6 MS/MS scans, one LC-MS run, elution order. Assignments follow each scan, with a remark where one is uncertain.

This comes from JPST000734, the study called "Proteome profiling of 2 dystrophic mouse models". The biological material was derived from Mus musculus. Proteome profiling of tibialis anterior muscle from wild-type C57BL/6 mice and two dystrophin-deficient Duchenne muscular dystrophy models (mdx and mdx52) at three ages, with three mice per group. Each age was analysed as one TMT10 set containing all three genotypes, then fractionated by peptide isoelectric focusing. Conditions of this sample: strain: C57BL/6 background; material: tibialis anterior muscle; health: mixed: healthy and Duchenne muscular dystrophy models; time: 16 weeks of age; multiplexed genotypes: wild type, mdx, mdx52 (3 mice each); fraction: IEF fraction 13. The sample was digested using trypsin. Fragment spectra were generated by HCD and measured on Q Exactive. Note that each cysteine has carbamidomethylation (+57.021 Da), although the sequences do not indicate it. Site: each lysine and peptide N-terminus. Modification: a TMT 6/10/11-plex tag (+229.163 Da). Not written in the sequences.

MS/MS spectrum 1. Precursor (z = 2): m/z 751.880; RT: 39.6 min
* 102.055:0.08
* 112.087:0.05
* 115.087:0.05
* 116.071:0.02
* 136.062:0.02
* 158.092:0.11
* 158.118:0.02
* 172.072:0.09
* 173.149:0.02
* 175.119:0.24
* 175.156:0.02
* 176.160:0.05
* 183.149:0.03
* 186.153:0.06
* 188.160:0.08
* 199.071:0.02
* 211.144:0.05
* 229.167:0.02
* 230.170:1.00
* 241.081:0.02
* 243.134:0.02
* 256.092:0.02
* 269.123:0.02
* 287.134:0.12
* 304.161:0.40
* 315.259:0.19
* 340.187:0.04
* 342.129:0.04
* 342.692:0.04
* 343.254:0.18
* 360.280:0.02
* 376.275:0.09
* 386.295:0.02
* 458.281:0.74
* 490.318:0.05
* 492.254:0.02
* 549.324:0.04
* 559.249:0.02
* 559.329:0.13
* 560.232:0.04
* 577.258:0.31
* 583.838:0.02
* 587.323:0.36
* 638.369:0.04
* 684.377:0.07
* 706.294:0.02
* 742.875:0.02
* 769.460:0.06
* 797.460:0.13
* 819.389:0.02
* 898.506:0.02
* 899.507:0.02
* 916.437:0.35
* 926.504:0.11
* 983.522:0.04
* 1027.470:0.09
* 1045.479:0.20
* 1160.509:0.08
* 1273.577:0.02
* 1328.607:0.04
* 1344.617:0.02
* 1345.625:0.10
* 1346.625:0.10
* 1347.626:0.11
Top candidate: not identified

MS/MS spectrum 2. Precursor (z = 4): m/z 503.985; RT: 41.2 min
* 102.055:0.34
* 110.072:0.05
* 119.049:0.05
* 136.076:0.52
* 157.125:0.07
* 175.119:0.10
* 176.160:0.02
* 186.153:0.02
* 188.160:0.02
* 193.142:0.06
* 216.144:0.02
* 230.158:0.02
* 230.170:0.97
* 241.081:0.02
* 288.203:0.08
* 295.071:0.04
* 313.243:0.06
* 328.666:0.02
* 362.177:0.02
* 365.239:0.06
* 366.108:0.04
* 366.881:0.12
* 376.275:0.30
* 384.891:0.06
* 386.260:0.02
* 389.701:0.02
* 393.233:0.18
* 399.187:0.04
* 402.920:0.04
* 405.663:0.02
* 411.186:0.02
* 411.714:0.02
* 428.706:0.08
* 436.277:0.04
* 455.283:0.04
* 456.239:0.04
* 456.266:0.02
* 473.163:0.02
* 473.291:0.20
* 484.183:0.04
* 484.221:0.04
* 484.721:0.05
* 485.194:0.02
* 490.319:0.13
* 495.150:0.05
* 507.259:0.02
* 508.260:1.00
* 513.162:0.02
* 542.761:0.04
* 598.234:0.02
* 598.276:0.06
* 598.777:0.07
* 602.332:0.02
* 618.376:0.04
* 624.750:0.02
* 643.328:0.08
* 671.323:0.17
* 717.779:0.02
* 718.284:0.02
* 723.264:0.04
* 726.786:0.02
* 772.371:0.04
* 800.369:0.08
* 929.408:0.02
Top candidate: YDYEEVEAEGANK plus a calcium ion in place of two protons (+37.947 Da), site not determined
How sure: fairly confident
Other candidates: none in contention
Assignments: {"Imm-E": 102.055, "Imm-Y": 136.076, "tag ion": 230.170, "a1": 365.239, "y1": 376.275, "b1": 393.233, "y2-NH3": 473.291, "y7-H2O^2": 484.221, "y7-H2O^2 iso1": 484.721, "y2": 490.319, "b2": 508.260, "y8^2": 542.761, "y9-H2O^2": 598.276, "y9-H2O^2 iso1": 598.777, "y4": 618.376, "a3": 643.328, "b3": 671.323, "a4": 772.371, "b4": 800.369, "b5": 929.408}

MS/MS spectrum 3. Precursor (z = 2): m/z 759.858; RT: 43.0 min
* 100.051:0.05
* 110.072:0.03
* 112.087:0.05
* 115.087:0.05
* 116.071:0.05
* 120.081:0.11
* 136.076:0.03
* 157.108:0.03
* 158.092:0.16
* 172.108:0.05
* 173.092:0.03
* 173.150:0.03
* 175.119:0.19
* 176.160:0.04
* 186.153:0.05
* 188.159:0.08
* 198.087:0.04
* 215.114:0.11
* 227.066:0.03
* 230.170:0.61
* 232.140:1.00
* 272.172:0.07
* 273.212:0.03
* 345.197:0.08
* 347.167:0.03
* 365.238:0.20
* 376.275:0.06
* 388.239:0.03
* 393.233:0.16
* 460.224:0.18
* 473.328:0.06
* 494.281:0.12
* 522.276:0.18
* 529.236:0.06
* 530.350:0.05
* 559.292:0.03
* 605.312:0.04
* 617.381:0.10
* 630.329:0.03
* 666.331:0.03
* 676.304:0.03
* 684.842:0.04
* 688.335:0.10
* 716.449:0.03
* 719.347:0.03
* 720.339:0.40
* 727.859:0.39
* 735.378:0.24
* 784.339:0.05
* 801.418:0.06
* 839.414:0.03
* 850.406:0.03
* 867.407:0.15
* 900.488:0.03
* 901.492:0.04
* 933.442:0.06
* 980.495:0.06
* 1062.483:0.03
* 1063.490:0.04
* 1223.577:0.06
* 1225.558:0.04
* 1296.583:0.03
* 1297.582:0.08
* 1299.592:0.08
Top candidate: YQ[Deamidated]M[Oxidation]DFLQDGR
How sure: confident
Other candidates: none in contention
Monoisotopic mass: 1517.7023 Da | Share of listed intensity explained: 70% | Bonds covered: 7 of 9
Assignments: {"Imm-R-NH3": 112.087, "Imm-F": 120.081, "Imm-Y": 136.076, "y1-H2O": 157.108, "y1-NH3": 158.092, "y1": 175.119, "y2-NH3": 215.114, "tag ion": 230.170, "y2": 232.140, "y3": 347.167, "a1": 365.238, "b1": 393.233, "a2": 494.281, "b2": 522.276, "b3-CH4SO": 605.312, "b4-CH4SO": 720.339, "prec-CH4SO^2": 727.859, "y6": 735.378, "b4": 784.339, "y7": 850.406, "b5-CH4SO": 867.407, "y8-CH4SO": 933.442, "b6-CH4SO": 980.495, "y9-CH4SO": 1062.483, "y9-CH4SO iso1": 1063.490, "b8-CH4SO": 1223.577}

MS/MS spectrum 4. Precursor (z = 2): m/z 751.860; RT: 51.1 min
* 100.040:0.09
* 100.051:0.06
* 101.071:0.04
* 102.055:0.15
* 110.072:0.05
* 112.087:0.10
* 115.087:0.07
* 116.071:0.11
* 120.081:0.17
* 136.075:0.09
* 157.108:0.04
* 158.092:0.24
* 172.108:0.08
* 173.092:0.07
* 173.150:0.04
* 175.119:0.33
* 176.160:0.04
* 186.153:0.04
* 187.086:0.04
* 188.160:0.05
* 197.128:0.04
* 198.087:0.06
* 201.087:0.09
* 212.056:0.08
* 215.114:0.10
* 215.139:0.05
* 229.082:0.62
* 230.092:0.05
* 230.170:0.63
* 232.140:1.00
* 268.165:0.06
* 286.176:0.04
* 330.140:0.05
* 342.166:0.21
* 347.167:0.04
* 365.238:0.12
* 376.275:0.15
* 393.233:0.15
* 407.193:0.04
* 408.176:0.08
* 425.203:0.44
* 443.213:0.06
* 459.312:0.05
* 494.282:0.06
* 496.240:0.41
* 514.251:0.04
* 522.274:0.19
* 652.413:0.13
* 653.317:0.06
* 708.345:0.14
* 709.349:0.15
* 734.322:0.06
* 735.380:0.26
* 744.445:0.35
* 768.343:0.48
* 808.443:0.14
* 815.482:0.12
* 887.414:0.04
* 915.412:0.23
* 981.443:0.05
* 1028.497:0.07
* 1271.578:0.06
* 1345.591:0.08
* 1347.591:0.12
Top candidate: YQ[Deamidated]MDFLQDGR
How sure: confident
Other candidates: none in contention
Monoisotopic mass: 1501.7074 Da | Share of listed intensity explained: 49% | Bonds covered: 9 of 9
Assignments: {"Imm-Q": 101.071, "Imm-R-NH3": 112.087, "Imm-F": 120.081, "Imm-Y": 136.075, "y1-H2O": 157.108, "y1-NH3": 158.092, "y1": 175.119, "y2-NH3": 215.114, "tag ion": 230.170, "y2": 232.140, "y3-NH3": 330.140, "y3": 347.167, "a1": 365.238, "b1": 393.233, "a2": 494.282, "b2": 522.274, "b3": 653.317, "y6": 735.380, "b4": 768.343, "a5": 887.414, "b5": 915.412, "y8": 981.443, "b6": 1028.497, "b8": 1271.578}

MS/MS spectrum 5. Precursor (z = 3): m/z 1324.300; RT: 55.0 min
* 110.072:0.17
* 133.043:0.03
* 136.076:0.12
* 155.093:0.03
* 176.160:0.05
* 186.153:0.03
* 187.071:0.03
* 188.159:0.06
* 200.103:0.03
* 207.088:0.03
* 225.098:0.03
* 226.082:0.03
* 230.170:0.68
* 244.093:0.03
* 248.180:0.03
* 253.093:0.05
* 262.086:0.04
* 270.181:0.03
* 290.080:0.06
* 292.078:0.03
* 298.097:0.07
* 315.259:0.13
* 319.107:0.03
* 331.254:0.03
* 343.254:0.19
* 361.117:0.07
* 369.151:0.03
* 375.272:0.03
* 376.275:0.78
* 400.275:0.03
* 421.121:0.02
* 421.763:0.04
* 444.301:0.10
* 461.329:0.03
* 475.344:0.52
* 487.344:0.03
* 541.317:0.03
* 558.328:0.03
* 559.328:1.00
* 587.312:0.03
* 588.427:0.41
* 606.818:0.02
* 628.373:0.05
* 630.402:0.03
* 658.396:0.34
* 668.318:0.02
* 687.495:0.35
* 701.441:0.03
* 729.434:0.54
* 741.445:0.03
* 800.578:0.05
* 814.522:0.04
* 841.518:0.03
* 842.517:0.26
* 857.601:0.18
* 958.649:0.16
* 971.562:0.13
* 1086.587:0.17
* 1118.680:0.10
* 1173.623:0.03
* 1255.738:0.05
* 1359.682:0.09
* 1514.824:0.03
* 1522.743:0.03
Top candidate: LTDVAIEDSGEYMCEAQNEAGSDHCTGIVIVK isolated at M+1
How sure: leaning
Other candidates: LTDVAIEDSGEYMCEAQN[Deamidated]EAGSDHCTGIVIVK (doubtful); LTDVAIEDSGEYMCEAQ[Deamidated]NEAGSDHCTGIVIVK (doubtful)
Assignments, assuming the first: {"Imm-H": 110.072, "Imm-C(cam)": 133.043, "Imm-Y": 136.076, "internal GE": 187.071, "internal AQ": 200.103, "internal DH-CO": 225.098, "internal NE-H2O": 226.082, "tag ion": 230.170, "internal NE": 244.093, "internal DH": 253.093, "internal CT": 262.086, "internal GIV": 270.181, "internal CE": 290.080, "internal MC": 292.078, "internal HC": 298.097, "a1": 315.259, "internal CTG": 319.107, "b1": 343.254, "internal CEA": 361.117, "y1": 376.275, "internal MCE": 421.121, "b2": 444.301, "y2": 475.344, "b3-H2O": 541.317, "b3": 559.328, "y3": 588.427, "y9^2": 628.373, "a4": 630.402, "b4": 658.396, "y4": 687.495, "a5": 701.441, "b5": 729.434, "y5": 800.578, "a6": 814.522, "b6": 842.517, "y6": 857.601, "y7": 958.649, "b7": 971.562, "b8": 1086.587, "y8": 1118.680, "b9": 1173.623, "y9": 1255.738, "b11": 1359.682, "y12": 1514.824, "b12": 1522.743}

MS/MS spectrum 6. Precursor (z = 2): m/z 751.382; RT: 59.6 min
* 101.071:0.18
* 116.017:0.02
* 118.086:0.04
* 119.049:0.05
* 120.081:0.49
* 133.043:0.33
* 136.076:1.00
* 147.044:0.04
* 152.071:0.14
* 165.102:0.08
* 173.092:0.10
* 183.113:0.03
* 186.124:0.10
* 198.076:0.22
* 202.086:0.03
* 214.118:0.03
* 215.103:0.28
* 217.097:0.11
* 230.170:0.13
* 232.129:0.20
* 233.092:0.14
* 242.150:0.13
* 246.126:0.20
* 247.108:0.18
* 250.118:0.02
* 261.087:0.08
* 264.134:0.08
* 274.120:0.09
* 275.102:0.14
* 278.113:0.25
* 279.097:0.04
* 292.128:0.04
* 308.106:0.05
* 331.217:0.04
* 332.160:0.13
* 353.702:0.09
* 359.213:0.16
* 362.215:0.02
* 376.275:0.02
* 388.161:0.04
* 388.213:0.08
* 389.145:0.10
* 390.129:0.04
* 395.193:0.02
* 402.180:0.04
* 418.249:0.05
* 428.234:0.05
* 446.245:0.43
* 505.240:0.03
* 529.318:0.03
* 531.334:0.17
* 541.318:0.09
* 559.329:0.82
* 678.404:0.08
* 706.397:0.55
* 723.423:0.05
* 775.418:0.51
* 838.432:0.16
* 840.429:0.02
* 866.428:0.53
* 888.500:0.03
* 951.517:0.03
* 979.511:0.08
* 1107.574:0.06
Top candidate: ESIFCIQYNV
How sure: confident
Other candidates: none in contention
Monoisotopic mass: 1500.7486 Da | Share of listed intensity explained: 72% | Bonds covered: 9 of 9 | Peptide ends: one end was not made by the enzyme
Assignments: {"Imm-Q": 101.071, "y1": 118.086, "Imm-F": 120.081, "Imm-C(cam)": 133.043, "Imm-Y": 136.076, "y2-H2O": 214.118, "y2-NH3": 215.103, "tag ion": 230.170, "y2": 232.129, "internal IQ": 242.150, "internal CI-CO": 246.126, "internal YN-CO": 250.118, "internal QY-CO": 264.134, "internal CI": 274.120, "internal YN": 278.113, "internal QY": 292.128, "internal FC": 308.106, "a1": 331.217, "b1": 359.213, "y3": 395.193, "internal CIQ": 402.180, "a2": 418.249, "b2-H2O": 428.234, "b2": 446.245, "y4-H2O": 505.240, "a3": 531.334, "b3-H2O": 541.318, "b3": 559.329, "a4": 678.404, "b4": 706.397, "a5": 838.432, "b5": 866.428, "a6": 951.517, "b6": 979.511, "b7": 1107.574}